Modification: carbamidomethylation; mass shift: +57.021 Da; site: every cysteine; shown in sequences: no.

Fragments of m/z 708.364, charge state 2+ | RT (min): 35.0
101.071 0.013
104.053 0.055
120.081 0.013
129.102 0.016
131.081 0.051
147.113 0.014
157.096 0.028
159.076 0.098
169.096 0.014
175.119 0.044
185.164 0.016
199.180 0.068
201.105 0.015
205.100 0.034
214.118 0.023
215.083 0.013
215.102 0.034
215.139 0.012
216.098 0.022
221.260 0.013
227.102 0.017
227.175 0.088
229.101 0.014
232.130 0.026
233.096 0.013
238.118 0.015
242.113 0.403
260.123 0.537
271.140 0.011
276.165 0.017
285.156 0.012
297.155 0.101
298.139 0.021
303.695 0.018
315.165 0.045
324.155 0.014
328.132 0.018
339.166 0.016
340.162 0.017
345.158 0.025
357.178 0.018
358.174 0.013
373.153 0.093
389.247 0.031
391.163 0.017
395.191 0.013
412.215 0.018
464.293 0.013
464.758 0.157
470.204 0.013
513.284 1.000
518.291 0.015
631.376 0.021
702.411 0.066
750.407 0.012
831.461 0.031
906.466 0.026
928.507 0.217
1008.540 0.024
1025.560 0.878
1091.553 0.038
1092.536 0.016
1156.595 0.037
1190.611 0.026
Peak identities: 175.12 -> y1 | 276.17 -> y2 | 389.25 -> y3 | 518.29 -> y4 | 631.38 -> y5 | 702.41 -> y6 | 831.46 -> y7 | 928.51 -> y8 | 464.76 -> y8^2 | 1025.56 -> y9 | 513.28 -> y9^2 | 1156.60 -> y10 | 159.08 -> b2 | 260.12 -> b3 | 391.16 -> b4 | 1008.54 -> y9-NH3 | 242.11 -> b3-H2O | 373.15 -> b4-H2O | 470.20 -> b5-H2O | 131.08 -> a2 | 232.13 -> a3 | 201.11 -> internal-MP-CO | 205.10 -> internal-TM-CO | 215.08 -> internal-TM-H2O | 215.14 -> internal-IT | 227.10 -> internal-PE | 229.10 -> internal-MP | 233.10 -> internal-TM | 298.14 -> internal-PEA | 324.16 -> internal-PPE | 395.19 -> internal-PPEA | 104.05 -> Imm-M
Assignment: SATMPPEALEITR (confident, 99%)
PTMs: none; Elemental formula: C60H102N16O21S; Explained intensity: 83%; Bond coverage: 11 of 12; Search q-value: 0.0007; Measured neutral mass: 1414.713 Da

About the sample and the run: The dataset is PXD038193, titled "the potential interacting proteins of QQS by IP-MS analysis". Sample: Arabidopsis thaliana. Recorded for this sample: material: anthers; time: flower stage 12-15; genotype: QQS overexpression (35S:QQS-Flag); extract: anti-FLAG immunoprecipitation. Digestion: trypsin. How were the spectra acquired? On LTQ, using HCD.